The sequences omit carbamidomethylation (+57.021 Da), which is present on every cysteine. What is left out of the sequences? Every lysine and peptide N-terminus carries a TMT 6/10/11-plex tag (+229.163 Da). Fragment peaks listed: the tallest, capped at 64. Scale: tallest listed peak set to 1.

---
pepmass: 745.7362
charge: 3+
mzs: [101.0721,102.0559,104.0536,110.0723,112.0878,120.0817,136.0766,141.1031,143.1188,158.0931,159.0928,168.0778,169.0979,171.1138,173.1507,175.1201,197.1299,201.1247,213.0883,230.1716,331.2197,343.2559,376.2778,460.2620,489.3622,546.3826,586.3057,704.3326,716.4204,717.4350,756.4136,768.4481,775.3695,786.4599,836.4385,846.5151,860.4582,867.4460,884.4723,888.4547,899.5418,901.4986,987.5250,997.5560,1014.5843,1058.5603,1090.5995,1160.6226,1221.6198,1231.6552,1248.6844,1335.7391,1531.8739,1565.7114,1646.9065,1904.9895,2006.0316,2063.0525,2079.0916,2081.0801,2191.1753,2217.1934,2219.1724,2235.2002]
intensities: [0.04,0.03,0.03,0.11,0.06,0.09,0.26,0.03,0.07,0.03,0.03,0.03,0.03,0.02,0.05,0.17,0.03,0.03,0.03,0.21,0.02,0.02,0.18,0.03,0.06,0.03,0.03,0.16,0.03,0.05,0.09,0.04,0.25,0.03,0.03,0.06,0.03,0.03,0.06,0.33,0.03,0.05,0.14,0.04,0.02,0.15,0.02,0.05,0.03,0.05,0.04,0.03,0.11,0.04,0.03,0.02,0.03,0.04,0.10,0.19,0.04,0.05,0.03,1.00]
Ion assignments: 175.1201 y1 +R, 716.4204 y6, 901.4986 y8 +QG, 1014.5843 y9 +L, 1248.6844 y11 +AY, 1531.8739 y14 +ALV, 1646.9065 y15 +D, 331.2197 b1 +T, 460.2620 b2 +E, 704.3326 b4 +ED, 775.3695 b5 +A, 888.4547 b6 +L, 987.5250 b7 +V, 1058.5603 b8 +A, 1221.6198 b9 +Y, 1904.9895 b16, 158.0931 y1-NH3, 586.3057 y5-NH3, 756.4136 y7-NH3, 884.4723 y8-NH3, 997.5560 y9-NH3, 1160.6226 y10-NH3, 1231.6552 y11-NH3, 860.4582 a6, 2235.2002 p, 143.1188 internal-VA-CO, 171.1138 internal-VA, 101.0721 imm Q, 102.0559 imm E, 112.0878 imm R-NH3, 136.0766 imm Y, 230.1716 cleaved tag
Call: TEEDALVAYLQGLGTNRR (confident)
Modified residues: only the fixed ones
Molecular formula: C93[13C]4H160N27[15N]O32
Monoisotopic mass: 2234.1858 Da
Bond coverage: 13 of 17
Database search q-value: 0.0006
Source protein: Cbb3-type cytochrome oxidase, monoheme subunit II (ccoO, Q0K9A7)
Residues: 189-206
Neutral mass: 2234.187 Da
Residues the ladder does not order: Q11-G12, L13-N16

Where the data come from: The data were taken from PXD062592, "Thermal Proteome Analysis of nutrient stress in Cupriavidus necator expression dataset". The sample is from Cupriavidus necator H16. Sample conditions: strain: H16; material: cells. The digest was prepared with trypsin. Instrument = Q Exactive. Charge deconvolution was applied to those fragments whose charge was readable.